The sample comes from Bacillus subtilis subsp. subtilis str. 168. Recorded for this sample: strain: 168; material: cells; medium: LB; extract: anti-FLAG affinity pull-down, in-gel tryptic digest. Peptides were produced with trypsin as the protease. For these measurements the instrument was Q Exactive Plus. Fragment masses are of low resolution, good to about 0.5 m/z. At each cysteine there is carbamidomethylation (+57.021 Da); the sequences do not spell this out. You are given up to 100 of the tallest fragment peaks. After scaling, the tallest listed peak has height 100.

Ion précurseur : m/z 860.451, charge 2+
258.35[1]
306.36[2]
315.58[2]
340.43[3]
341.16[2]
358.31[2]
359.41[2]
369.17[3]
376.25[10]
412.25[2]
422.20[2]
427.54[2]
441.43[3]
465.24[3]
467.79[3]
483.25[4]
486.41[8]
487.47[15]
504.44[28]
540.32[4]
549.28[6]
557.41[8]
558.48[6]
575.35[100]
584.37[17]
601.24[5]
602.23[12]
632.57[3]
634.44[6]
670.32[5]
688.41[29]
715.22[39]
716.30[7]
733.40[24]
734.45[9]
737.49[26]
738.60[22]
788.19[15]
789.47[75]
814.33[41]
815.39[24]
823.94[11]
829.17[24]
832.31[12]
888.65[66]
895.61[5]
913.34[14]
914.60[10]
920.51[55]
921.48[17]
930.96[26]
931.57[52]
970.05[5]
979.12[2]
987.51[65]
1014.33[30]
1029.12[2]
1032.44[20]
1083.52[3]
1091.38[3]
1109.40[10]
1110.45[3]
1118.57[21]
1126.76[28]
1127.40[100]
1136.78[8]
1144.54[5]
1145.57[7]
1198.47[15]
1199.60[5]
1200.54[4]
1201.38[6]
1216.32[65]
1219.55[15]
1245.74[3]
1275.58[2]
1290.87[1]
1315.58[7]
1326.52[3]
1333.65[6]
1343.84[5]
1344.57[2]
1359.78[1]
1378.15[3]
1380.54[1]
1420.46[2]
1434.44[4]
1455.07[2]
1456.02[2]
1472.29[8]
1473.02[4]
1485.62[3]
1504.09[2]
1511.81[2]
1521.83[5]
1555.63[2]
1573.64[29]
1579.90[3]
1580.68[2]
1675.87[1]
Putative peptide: (+26)-TASTNTMVVTIAQQTK
Reliability: fairly high
Modified residues: an acetaldehyde adduct on the N-terminus
Theoretical neutral mass: 1718.8873 Da
Cleavages seen: 12 of 15
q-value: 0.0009
Organism: Bacillus subtilis
Order not shown by the fragments: T1-A2, S3-T4, Q14-T15
Matched peaks: 358.31 is y3-H2O, 369.17 is b4-H2O, 376.25 is y3, 483.25 is b5-H2O, 486.41 is y4-H2O, 504.44 is y4, 557.41 is y5-H2O, 575.35 is y5, 584.37 is b6-H2O, 602.23 is b6, 670.32 is y6-H2O, 688.41 is y6, 715.22 is b7-H2O, 733.40 is b7, 734.45 is b7 isotope, 788.19 is y15-H2O²⁺, 789.47 is y7, 814.33 is b8-H2O, 832.31 is b8, 888.65 is y8, 913.34 is b9-H2O, 931.57 is b9, 987.51 is y9, 1014.33 is b10-H2O, 1032.44 is b10, 1118.57 is y10, 1145.57 is b11, 1198.47 is b12-H2O, 1219.55 is y11, 1315.58 is y12-H2O, 1333.65 is y12, 1344.57 is b13, 1521.83 is y14, 1573.64 is b15